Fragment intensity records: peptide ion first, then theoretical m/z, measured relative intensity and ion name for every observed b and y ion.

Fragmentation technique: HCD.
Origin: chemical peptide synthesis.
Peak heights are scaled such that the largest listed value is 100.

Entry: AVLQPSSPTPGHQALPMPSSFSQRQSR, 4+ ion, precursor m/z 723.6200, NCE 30
171.113 = 19 b2,
175.119 = 2 y1,
284.197 = 12 b3,
412.255 = 4 b4,
590.297 = 3 y10(2+),
619.644 = 3 y16(3+),
671.002 = 19 y18(3+),
704.344 = 21 y12(2+),
704.685 = 2 y19(3+),
737.036 = 9 y20(3+),
760.886 = 5 y13(2+),
766.047 = 12 y21(3+),
791.423 = 3 b16(2+),
795.057 = 6 y22(3+),
796.404 = 7 y14(2+),
827.408 = 100 y23(3+),
860.433 = 8 y15(2+),
906.454 = 3 b26(3+),
928.963 = 3 y16(2+),
957.474 = 2 y17(2+),
1006.000 = 16 y18(2+),
1056.524 = 2 y19(2+),
1105.050 = 6 y20(2+),
1148.566 = 2 y21(2+),
1192.082 = 1 y22(2+),
1240.609 = 2 y23(2+)

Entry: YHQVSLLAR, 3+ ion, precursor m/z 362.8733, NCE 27
175.119 = 30 y1,
180.124 = 6 y3(2+),
215.098 = 1 b3(2+),
236.666 = 1 y4(2+),
246.156 = 54 y2,
301.130 = 42 b2,
308.148 = 12 b5(2+),
359.240 = 100 y3,
364.690 = 1 b6(2+),
421.232 = 1 b7(2+),
429.188 = 38 b3,
462.275 = 1 y8(2+),
472.324 = 45 y4,
528.257 = 14 b4,
559.356 = 16 y5,
615.289 = 13 b5,
728.373 = 4 b6

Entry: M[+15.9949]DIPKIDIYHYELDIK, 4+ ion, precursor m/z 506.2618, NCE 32
147.113 = 54 y1,
260.197 = 100 y2,
263.070 = 10 b2,
375.224 = 3 y3,
376.154 = 10 b3,
390.711 = 3 y6(2+),
415.210 = 2 b7(2+),
488.308 = 8 y4,
517.280 = 4 y12(3+),
540.772 = 8 y8(2+),
549.631 = 30 y13(3+),
597.314 = 7 y9(2+),
601.301 = 3 b5,
617.350 = 9 y5,
621.813 = 3 b10(2+),
625.668 = 3 y15(3+),
654.827 = 21 y10(2+),
703.345 = 2 b11(2+),
711.369 = 26 y11(2+),
767.866 = 4 b12(2+),
775.417 = 7 y12(2+),
780.414 = 20 y6,
823.943 = 5 y13(2+),
829.412 = 2 b7,
881.921 = 2 b14(2+),
917.473 = 7 y7,
1080.536 = 3 y8,
1105.560 = 2 b9

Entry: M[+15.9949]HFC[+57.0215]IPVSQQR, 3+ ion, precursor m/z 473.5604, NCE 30
175.119 = 11 y1,
285.102 = 18 b2,
296.604 = 7 b4(2+),
303.178 = 4 y2,
357.698 = 28 y6(2+),
401.672 = 3 b6(2+),
431.236 = 7 y3,
432.170 = 20 b3,
518.268 = 100 y4,
592.201 = 64 b4,
617.337 = 35 y5,
705.285 = 45 b5,
714.389 = 94 y6

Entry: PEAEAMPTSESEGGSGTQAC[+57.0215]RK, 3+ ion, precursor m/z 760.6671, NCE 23
227.103 = 33 b2,
298.140 = 12 b3,
427.182 = 12 b4,
498.219 = 15 b5,
511.246 = 4 y10(2+),
575.767 = 2 y11(2+),
619.283 = 2 y12(2+),
629.260 = 26 b6,
726.313 = 1 b7,
727.320 = 2 y14(2+),
777.844 = 2 y15(2+),
820.409 = 2 y7,
826.371 = 100 y16(2+),
891.891 = 37 y17(2+),
907.441 = 1 y8,
927.409 = 40 y18(2+),
991.931 = 22 y19(2+),
1021.484 = 3 y10,
1027.449 = 87 y20(2+),
1091.971 = 18 y21(2+),
1150.527 = 1 y11,
1651.734 = 1 y16

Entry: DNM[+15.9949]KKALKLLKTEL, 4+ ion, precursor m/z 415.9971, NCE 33
132.102 = 100 y1,
230.077 = 18 b2,
261.145 = 1 y2,
302.189 = 2 y5(2+),
315.844 = 1 b8(3+),
317.155 = 1 b5(2+),
343.562 = 1 y9(3+),
352.673 = 3 b6(2+),
353.539 = 7 b9(3+),
358.731 = 12 y6(2+),
362.192 = 9 y3,
377.113 = 5 b3,
391.234 = 5 b10(3+),
409.215 = 7 b7(2+),
422.779 = 8 y7(2+),
433.932 = 5 b11(3+),
467.615 = 8 b12(3+),
473.263 = 32 b8(2+),
477.970 = 8 y12(3+),
479.321 = 2 y8(2+),
490.287 = 42 y4,
510.629 = 19 b13(3+),
514.839 = 8 y9(2+),
515.985 = 7 y13(3+),
529.805 = 10 b9(2+),
578.887 = 3 y10(2+),
586.347 = 11 b10(2+),
603.371 = 32 y5,
633.302 = 3 b5,
650.394 = 5 b11(2+),
704.340 = 4 b6,
716.452 = 9 y12(2+),
716.455 = 9 y6,
817.424 = 5 b7,
844.550 = 2 y7

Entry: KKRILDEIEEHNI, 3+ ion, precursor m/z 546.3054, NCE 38
129.102 = 100 b2(2+),
132.102 = 21 y1,
246.145 = 18 y2,
377.750 = 16 b6(2+),
383.204 = 24 y3,
413.298 = 8 b3,
442.272 = 17 b7(2+),
498.814 = 14 b8(2+),
512.246 = 10 y4,
563.335 = 32 b9(2+),
627.856 = 43 b10(2+),
639.466 = 6 b5,
641.289 = 15 y5,
690.859 = 4 y11(2+),
696.386 = 12 b11(2+),
754.373 = 5 y6,
754.493 = 20 b6,
883.536 = 29 b7,
996.620 = 4 b8,
1125.663 = 6 b9,
1254.705 = 8 b10

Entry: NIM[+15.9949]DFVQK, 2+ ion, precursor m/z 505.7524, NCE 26
147.113 = 24 y1,
228.134 = 40 b2,
275.171 = 9 y2,
375.170 = 20 b3,
392.189 = 9 y6(2+),
448.731 = 24 y7(2+),
521.308 = 14 y4,
636.335 = 39 y5,
783.371 = 100 y6,
896.455 = 12 y7

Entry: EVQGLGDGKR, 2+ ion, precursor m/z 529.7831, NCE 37
175.119 = 100 y1,
229.118 = 38 b2,
360.235 = 3 y3,
415.728 = 28 y8(2+),
465.262 = 53 y9(2+),
584.304 = 17 b6,
702.389 = 5 y7,
830.448 = 25 y8,
884.447 = 19 b9

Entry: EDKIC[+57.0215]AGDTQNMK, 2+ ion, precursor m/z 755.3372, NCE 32
147.113 = 11 y1,
278.153 = 22 y2,
373.172 = 13 b3,
392.196 = 13 y3,
486.256 = 27 b4,
621.302 = 38 y5,
633.302 = 34 y11(2+),
717.324 = 11 b6,
793.351 = 43 y7,
864.388 = 35 y8,
1024.419 = 100 y9,
1137.503 = 40 y10

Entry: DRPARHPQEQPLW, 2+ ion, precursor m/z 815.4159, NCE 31
205.097 = 4 y1,
272.135 = 22 b2,
318.181 = 6 y2,
415.234 = 18 y3,
479.752 = 3 b8(2+),
543.293 = 4 y4,
544.273 = 17 b9(2+),
596.326 = 7 b5,
608.302 = 13 b10(2+),
631.325 = 9 y10(2+),
656.829 = 5 b11(2+),
713.371 = 12 b12(2+),
733.385 = 4 b6,
757.902 = 100 y12(2+),
897.446 = 9 y7,
1034.505 = 5 y8,
1087.539 = 3 b9,
1261.644 = 2 y10,
1358.696 = 24 y11

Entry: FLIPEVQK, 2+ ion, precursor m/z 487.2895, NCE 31
147.113 = 12 y1,
261.160 = 68 b2,
275.171 = 7 y2,
300.671 = 6 y5(2+),
357.213 = 5 y6(2+),
374.240 = 12 y3,
374.244 = 12 b3,
503.282 = 4 y4,
600.335 = 100 y5,
600.339 = 100 b5,
713.419 = 38 y6,
826.503 = 5 y7

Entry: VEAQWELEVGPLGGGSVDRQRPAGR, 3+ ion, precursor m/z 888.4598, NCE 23
175.119 = 10 y1,
229.118 = 56 b2,
300.155 = 24 b3,
342.699 = 10 y6(2+),
400.230 = 18 y4,
420.749 = 65 y7(2+),
428.214 = 28 b4,
614.293 = 17 b5,
628.334 = 9 y12(2+),
656.845 = 9 y13(2+),
743.336 = 23 b6,
761.914 = 38 y15(2+),
790.424 = 96 y16(2+),
839.958 = 68 y17(2+),
904.480 = 67 y18(2+),
961.022 = 89 y19(2+),
985.463 = 17 b8,
990.495 = 12 b19(2+),
1025.543 = 100 y20(2+),
1084.531 = 16 b9,
1118.583 = 95 y21(2+),
1132.575 = 9 b21(2+),
1141.552 = 31 b10,
1182.612 = 15 y22(2+),
1218.130 = 41 y23(2+),
1282.652 = 10 y24(2+)

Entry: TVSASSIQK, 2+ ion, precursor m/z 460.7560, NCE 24
147.113 = 2 y1,
201.123 = 33 b2,
275.171 = 2 y2,
288.155 = 2 b3,
360.698 = 1 y7(2+),
388.255 = 1 y3,
410.232 = 1 y8(2+),
446.225 = 1 b5,
475.287 = 1 y4,
533.257 = 1 b6,
562.320 = 6 y5,
633.357 = 7 y6,
720.389 = 100 y7,
819.457 = 1 y8